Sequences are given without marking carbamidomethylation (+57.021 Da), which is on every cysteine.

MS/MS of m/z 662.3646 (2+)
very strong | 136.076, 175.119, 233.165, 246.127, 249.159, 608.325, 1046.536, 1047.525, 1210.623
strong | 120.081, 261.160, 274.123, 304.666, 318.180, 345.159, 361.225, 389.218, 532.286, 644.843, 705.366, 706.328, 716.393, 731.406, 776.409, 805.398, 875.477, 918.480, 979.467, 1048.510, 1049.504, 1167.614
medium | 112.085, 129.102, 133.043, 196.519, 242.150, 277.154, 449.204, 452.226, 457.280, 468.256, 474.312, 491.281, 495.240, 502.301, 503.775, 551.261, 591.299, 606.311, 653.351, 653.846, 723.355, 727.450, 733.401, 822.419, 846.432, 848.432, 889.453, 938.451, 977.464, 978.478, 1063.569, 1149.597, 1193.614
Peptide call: LFGALVDYNRR (confident, 99%)
Formula: C60H94N18O16 | Precursor mass error: +3.9 ppm | Explained intensity: 53% | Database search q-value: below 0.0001
Ion assignments: 1210.62 is y10 | 608.33 is y4 | 233.17 is a2 | 175.12 is y1 | 1046.54 is y9-NH3 | 136.08 is Y immonium | 706.33 is y5-NH3 | 318.18 is b3 | 805.40 is y6-NH3 | 120.08 is F immonium | 389.22 is b4 | 532.29 is y9 2+ | 918.48 is y7-NH3 | 361.23 is a4 | 716.39 is b7 | 261.16 is b2 | 591.30 is y4-NH3 | 653.85 is parent-NH3 2+ | 723.36 is y5 | 822.42 is y6 | 242.15 is internal GAL | 1063.57 is y9 | 653.35 is parent-H2O 2+ | 1193.61 is y10-NH3 | 502.30 is b5 | 468.26 is y7 2+ | 1149.60 is b10 | 503.78 is y8 2+
Likely co-fragmented peptide: CIAMDGTEGLVR (2+, m/z 661.32): 274.12 is b2 | 345.16 is b3 | 731.41 is y7 | 846.43 is y8 | 977.46 is y9 | 1048.51 is y10

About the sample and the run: Organism of origin: Sordaria macrospora. The sample: strain: R19027 (wild type); genotype: wild type; genome: PRJNA391581; material: mycelium; time: 7 days; medium: BMM liquid medium; method: trypsin digestion, pH 8. Proteolysis: trypsin.